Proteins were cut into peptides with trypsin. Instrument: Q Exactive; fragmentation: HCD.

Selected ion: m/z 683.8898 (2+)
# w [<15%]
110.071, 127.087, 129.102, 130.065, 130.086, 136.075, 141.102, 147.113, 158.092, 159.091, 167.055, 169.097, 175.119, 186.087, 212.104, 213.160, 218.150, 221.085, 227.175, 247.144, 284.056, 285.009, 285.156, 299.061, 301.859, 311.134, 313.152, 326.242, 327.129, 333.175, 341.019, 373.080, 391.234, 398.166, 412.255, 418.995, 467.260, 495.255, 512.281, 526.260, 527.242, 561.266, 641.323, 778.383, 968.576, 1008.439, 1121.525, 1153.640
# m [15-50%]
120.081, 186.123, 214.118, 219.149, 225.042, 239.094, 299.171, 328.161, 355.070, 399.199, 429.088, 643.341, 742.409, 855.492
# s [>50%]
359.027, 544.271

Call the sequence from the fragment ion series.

Precursor record: m/z 683.8898 | charge 2+ | neutral mass 1365.765 Da.

In the y series, reading runs from the C-terminus and begins at water plus a proton (19.018):
y1 147.113: +128.095 = K
y2 218.150: +71.037 = A
y3 333.175: +115.025 = D
y5 544.271: +211.096 = a gap (could be N + P, in either order)
y6 643.341: +99.070 = V
y7 742.409: +99.068 = V
y8 855.492: +113.083 = L/I
y9 968.576: +113.084 = L/I
MH+ exceeds the last y ion by 398.20, corresponding to a stretch that the mass alone does not identify

The b ions, taken from the N-terminus, build up from a proton (1.007):
b2 214.118: +213.111 = a gap (could be G + R, or N + V, in either order)
b3 328.161: +114.043 = N
b4 399.199: +71.038 = A
b5 512.281: +113.082 = L/I

Combined: <213.111>NALLVV<211.096>DAK. These steps give only the mass of each gap. Mass does not tell L from I, so L stands for either.

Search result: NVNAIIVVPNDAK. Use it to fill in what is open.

213.111: NV, 213.111 by calculation
211.096: PN, 211.096 by calculation
Its calculated mass is 1365.762 Da, and the precursor gives 1365.765.

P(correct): 99%
Peak assignments:
129.102  y1-H2O
130.086  y1-NH3
147.113  y1
158.092  internal NA-CO
186.087  internal NA
186.123  a2
212.104  internal PN
213.160  internal IV
214.118  b2
218.150  y2
227.175  internal II
285.156  internal VNA
299.171  internal NAI
311.134  b3-NH3
326.242  internal IIV
327.129  internal PND
328.161  b3
333.175  y3
398.166  internal PNDA
399.199  b4
412.255  internal NAII
495.255  b5-NH3
512.281  b5
526.260  y5-H2O
527.242  y5-NH3
544.271  y5
643.341  y6
742.409  y7
855.492  y8
968.576  y9